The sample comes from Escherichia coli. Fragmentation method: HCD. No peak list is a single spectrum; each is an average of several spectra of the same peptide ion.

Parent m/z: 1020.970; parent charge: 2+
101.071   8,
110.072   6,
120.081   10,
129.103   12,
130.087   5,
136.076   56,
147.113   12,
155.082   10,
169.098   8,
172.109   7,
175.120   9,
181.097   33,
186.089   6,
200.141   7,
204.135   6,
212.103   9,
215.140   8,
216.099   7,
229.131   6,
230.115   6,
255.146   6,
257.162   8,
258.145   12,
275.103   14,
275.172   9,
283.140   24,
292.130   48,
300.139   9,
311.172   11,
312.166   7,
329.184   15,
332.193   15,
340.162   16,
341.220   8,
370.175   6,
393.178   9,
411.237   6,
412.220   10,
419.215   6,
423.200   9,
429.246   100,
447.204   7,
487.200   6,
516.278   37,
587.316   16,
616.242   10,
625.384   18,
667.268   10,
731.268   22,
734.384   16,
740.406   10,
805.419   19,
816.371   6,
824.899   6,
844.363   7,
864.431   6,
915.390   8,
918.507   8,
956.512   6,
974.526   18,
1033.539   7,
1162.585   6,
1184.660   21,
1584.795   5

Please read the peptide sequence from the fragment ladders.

From precursor m/z 1020.970 and charge 2+, the neutral mass comes to 2039.925 Da.

y ions: C-terminus first, starting mass water plus a proton (19.018):
y1 147.113: +128.095 = K
y2 275.172: +128.059 = Q
y3 332.193: +57.021 = G
y4 429.246: +97.053 = P
y5 516.278: +87.032 = S
y6 587.316: +71.038 = A
y7 734.384: +147.068 = F
y8 805.419: +71.035 = A
y9 918.507: +113.088 = L/I
y10 1033.539: +115.032 = D
y11 1162.585: +129.046 = E
Mass difference, last y ion to MH+: 878.35 = a gap of unknown composition

b series, N-terminal residue first, counted from a proton (1.007):
b2 292.130: +291.123 = a gap (could be Q + Y, in either order)
b3 393.178: +101.048 = T

Across the two ladders, b 393.178 to the complement of y 1162.585: 486.18 = a gap of unknown composition

These steps get as far as <291.123>T<486.18>EDLAFASPGQK, leaving the gaps open. Read L as L or I.

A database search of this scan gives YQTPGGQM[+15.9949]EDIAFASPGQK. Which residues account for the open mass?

291.123: YQ, 291.122 by calculation
486.18: PGGQM[+15.9949], 486.190 by calculation
Its calculated mass is 2039.926 Da, and the precursor gives 2039.925.

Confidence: very strong
Fragment annotation: immonium Q = 101.071, immonium F = 120.081, y1-H2O = 129.103, y1-NH3 = 130.087, immonium Y = 136.076, y1 = 147.113, internal PG = 155.082, internal GQ = 186.089, internal PGG = 212.103, internal QT = 230.115, y2-H2O = 257.162, y2-NH3 = 258.145, b2-NH3 = 275.103, y2 = 275.172, internal PGQ = 283.140, b2 = 292.130, y3 = 332.193, internal PGGQ = 340.162, internal SPGQ = 370.175, b3 = 393.178, y4-H2O = 411.237, y4-NH3 = 412.220, y4 = 429.246, internal PGGQM[+15.9949] = 487.200, y5 = 516.278, y6 = 587.316, internal PGGQM[+15.9949]E = 616.242, y7 = 734.384, y8 = 805.419, y16-NH3^2+ = 816.371, y9 = 918.507, y10 = 1033.539, y11 = 1162.585